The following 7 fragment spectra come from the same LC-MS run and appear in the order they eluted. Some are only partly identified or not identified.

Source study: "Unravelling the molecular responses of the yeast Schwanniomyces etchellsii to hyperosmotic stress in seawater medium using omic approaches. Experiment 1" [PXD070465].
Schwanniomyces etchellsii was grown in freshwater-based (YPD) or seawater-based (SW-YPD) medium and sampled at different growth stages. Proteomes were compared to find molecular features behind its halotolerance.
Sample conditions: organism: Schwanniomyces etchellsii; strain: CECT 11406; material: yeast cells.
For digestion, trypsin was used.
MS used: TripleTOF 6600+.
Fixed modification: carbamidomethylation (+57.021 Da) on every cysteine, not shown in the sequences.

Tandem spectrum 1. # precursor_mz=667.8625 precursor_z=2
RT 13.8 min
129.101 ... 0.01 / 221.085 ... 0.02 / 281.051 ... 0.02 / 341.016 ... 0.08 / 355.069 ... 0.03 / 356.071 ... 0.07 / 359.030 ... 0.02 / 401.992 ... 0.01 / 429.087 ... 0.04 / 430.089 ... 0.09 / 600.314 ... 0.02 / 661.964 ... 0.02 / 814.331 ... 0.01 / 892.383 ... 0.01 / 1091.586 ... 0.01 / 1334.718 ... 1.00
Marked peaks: 1091.586 [y9]; 600.314 [b5]; 1334.718 [prec]
Peptide matches:
1) SRLNEYQVIGR - 0.60
2) something else - 0.40

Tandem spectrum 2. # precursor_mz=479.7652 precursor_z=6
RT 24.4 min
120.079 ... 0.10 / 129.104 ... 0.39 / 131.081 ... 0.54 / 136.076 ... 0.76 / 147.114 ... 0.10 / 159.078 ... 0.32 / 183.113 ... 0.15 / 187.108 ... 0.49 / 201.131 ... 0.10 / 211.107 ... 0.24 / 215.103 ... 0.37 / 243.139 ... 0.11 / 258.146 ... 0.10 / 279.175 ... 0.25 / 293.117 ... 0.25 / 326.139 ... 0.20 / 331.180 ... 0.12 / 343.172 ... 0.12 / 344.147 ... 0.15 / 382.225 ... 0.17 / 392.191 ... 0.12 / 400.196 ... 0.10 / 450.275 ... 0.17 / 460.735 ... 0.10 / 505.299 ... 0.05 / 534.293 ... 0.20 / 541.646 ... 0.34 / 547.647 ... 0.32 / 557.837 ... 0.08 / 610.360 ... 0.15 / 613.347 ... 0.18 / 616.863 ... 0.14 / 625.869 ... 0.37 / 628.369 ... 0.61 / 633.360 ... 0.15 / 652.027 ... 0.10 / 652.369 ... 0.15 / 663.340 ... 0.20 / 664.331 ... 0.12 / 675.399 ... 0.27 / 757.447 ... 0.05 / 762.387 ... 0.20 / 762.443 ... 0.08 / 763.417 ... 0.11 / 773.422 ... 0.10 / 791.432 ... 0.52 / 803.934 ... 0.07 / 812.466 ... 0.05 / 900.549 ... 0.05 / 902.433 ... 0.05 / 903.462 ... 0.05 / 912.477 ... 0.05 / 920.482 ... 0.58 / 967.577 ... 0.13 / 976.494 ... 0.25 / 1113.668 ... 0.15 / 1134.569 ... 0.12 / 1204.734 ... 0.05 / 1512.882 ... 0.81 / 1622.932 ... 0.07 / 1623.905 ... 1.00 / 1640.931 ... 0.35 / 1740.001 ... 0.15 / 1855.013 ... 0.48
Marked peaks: 147.114 [y1 +K]; 183.113 [y5(3+)]; 450.275 [y8(2+) +VRP]; 1113.668 [y10 +TL]; 625.869 [y11(2+) +H]; 675.399 [y12(2+) +V]; 1512.882 [y13 +Y]; 1640.931 [y14 +Q]; 547.647 [y14(3+)]; 1740.001 [y15 +V]; 1855.013 [y16 +D]; 652.027 [y17(3+) +V]; 159.078 [b2 +SA]; 258.146 [b3 +V]; 628.369 [b6 +KEL]; 791.432 [b7 +Y]; 920.482 [b8 +E]; 460.735 [b8(2+)]; 1134.569 [b10 +VD]; 129.104 [y1-18]; 616.863 [y11-18(2+)]; 1622.932 [y14-18]; 1623.905 [y14-17]; 812.466 [y14-17(2+)]; 610.360 [b6-18]; 773.422 [b7-18]; 903.462 [b8-17]; 131.081 [a2]; 187.108 [int(VD-28)]; 215.103 [int(VD)]; 344.147 [int(EVD)]; 400.196 [int(YVH)]; 534.293 [int(KELY)]; 136.076 [imm(Y)]
Peptide matches:
1) SAVKELYEVDVQYVHTLVRPNGTKK - 0.99
Matched intensity: 71%

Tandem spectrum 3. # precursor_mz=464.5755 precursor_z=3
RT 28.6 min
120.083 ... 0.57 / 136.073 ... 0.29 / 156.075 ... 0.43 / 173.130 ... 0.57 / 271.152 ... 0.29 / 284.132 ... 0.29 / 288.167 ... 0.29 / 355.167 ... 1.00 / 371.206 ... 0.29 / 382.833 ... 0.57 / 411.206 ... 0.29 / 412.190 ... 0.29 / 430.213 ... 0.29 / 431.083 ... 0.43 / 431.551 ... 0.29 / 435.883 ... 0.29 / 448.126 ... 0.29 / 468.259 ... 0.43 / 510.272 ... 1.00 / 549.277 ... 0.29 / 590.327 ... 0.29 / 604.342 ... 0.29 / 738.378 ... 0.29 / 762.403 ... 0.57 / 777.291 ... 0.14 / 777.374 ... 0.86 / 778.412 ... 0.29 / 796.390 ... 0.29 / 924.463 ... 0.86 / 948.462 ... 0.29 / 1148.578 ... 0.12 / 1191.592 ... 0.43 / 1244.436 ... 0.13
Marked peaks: 156.075 [y1 +H]; 284.132 [y3 +GA]; 355.167 [y4 +A]; 468.259 [y5 +I]; 762.403 [y7 +FF]; 948.462 [y8 +W]; 1191.592 [y10 +DK]; 777.374 [b6]; 924.463 [b7 +F]; 510.272 [b8-18(2+)]; 1148.578 [b10-17]; 173.130 [a2]; 120.083 [imm(F)]
Peptide matches:
1) SIDKWFFIAGAH - 0.99
Matched intensity: 56%

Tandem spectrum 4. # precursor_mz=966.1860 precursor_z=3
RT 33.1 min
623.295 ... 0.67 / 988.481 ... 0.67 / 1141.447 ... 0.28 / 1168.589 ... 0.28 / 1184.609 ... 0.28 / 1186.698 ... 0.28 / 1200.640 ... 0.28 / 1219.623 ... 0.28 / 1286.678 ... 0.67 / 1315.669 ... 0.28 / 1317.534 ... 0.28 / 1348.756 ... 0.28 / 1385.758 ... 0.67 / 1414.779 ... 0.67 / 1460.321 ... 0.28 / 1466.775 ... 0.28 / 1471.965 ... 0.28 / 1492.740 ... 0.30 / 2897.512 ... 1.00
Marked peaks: 1200.640 [y10]; 1315.669 [y11 +D]; 1414.779 [y12 +V]; 1184.609 [y21(2+)]; 1286.678 [b11]; 1385.758 [b12 +V]
Peptide matches:
1) KLTWLANTDDKVPVDLVDFDHLITK - 0.90
Matched intensity: 36%

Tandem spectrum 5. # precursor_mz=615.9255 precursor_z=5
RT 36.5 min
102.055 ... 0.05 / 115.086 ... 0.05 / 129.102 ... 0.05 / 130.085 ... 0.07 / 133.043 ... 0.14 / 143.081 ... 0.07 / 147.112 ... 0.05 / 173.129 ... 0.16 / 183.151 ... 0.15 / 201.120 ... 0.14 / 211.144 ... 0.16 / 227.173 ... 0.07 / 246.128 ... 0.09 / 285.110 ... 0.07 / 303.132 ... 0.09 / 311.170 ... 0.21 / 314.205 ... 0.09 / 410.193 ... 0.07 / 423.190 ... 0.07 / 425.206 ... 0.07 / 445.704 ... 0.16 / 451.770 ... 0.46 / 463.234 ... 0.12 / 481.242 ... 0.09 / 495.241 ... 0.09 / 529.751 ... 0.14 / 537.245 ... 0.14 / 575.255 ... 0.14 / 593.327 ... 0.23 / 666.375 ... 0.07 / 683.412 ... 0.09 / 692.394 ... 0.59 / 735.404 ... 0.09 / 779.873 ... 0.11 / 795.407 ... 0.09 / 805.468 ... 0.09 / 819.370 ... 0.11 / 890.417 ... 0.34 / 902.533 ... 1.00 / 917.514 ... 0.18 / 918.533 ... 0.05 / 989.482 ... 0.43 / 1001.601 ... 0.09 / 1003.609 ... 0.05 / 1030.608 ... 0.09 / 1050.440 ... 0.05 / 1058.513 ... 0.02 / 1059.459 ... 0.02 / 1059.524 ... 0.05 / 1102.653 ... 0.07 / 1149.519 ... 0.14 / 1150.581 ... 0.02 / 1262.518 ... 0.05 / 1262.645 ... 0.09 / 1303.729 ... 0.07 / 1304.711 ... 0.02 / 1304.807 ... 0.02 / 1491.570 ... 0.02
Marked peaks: 147.112 [y1 +K]; 593.327 [y5]; 692.394 [y6 +V]; 805.468 [y7 +I]; 902.533 [y8 +P]; 451.770 [y8(2+)]; 1001.601 [y9 +V]; 1102.653 [y10 +T]; 1303.729 [y12 +NS]; 143.081 [b2 +AA]; 537.245 [b6]; 819.370 [b9 +PNA]; 410.193 [b9(2+)]; 890.417 [b10 +A]; 445.704 [b10(2+)]; 989.482 [b11 +V]; 495.241 [b11(2+)]; 1149.519 [b12 +C]; 575.255 [b12(2+)]; 129.102 [y1-18]; 130.085 [y1-17]; 779.873 [b16-18(2+)]; 115.086 [a2]; 211.144 [int(PI)]; 227.173 [int(II)]; 311.170 [int(NPV)]; 314.205 [int(IIS)]; 102.055 [imm(E)]; 133.043 [imm(C(cam))]
Peptide matches:
1) AAADHAPNAAVCIISNPVNSTVPIVAEVFK - 0.90
Matched intensity: 70%

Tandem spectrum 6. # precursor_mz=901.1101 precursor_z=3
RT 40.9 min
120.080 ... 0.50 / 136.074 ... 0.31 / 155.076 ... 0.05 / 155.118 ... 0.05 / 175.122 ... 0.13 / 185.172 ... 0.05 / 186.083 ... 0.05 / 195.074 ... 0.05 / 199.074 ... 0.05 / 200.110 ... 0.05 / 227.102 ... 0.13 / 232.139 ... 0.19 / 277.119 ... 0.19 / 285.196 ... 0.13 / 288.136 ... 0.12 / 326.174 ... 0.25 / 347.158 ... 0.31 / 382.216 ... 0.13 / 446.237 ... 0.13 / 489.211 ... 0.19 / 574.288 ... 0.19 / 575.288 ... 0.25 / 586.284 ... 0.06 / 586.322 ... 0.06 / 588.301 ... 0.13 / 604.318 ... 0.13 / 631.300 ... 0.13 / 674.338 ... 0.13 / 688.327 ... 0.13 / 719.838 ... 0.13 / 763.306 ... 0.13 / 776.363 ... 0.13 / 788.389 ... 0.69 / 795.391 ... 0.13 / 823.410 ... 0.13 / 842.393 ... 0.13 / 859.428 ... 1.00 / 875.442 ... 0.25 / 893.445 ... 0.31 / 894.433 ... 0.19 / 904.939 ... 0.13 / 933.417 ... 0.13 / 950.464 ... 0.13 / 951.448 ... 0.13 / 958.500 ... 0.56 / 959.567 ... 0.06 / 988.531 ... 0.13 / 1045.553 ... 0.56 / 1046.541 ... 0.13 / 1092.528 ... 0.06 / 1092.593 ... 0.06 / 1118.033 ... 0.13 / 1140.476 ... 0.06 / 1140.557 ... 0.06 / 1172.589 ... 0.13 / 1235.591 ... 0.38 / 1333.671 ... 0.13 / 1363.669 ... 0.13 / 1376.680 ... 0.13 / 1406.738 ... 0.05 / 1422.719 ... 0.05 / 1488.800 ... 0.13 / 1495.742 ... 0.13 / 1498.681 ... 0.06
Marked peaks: 175.122 [y1 +R]; 232.139 [y2 +G]; 446.237 [y4 +VD]; 575.288 [y5 +E]; 674.338 [y6 +V]; 788.389 [y7 +N]; 859.428 [y8 +A]; 958.500 [y9 +V]; 1235.591 [y11 +NY]; 904.939 [y16(2+)]; 631.300 [b6]; 893.445 [b8 +YV]; 842.393 [y8-17]; 288.136 [b3-18]; 776.363 [b7-18]; 875.442 [b8-18]; 1172.589 [b11-18]; 227.102 [int(PE)]; 277.119 [int(FE)]; 326.174 [int(PEV)]; 574.288 [int(PTVFE)]; 588.301 [int(PEVYV)]; 688.327 [int(PTVFEN)]; 120.080 [imm(F)]; 136.074 [imm(Y)]
Peptide matches:
1) GTFPEVYVPTVFENYVANVEVDGR - 0.90
Matched intensity: 59%

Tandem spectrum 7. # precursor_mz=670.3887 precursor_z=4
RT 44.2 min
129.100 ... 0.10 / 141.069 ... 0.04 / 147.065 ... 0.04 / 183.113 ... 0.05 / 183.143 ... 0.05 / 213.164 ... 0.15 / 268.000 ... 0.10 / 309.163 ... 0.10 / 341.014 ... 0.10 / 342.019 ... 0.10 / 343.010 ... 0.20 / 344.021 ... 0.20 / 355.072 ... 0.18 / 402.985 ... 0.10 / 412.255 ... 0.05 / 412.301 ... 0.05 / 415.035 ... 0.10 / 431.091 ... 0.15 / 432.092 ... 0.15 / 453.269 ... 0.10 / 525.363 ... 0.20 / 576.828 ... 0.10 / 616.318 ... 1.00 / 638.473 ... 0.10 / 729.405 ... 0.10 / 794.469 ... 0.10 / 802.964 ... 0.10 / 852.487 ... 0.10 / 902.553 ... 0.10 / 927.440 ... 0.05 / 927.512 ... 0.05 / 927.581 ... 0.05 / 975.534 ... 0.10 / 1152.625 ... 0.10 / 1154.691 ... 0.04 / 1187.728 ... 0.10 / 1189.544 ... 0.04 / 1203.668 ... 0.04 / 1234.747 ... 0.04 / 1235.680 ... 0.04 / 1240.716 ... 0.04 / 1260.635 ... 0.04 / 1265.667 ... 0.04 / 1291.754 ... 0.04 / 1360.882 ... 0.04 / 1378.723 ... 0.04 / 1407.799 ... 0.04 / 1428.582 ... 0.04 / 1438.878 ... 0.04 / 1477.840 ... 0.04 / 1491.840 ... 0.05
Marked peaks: 616.318 [y5]; 729.405 [y6 +L]; 975.534 [y8 +VF]; 525.363 [b5]; 638.473 [b6 +I]; 576.828 [b11(2+)]; 1491.840 [b14 +PIE]; 802.964 [b15(2+) +L]; 852.487 [b16(2+) +V]; 183.113 [b2-17]; 794.469 [b15-17(2+)]; 412.255 [int(LIAN)]; 453.269 [int(PIEL)]
Peptide matches:
1) AKLVLIANDVDPIELVVFLPALCR - 0.90
Matched intensity: 42%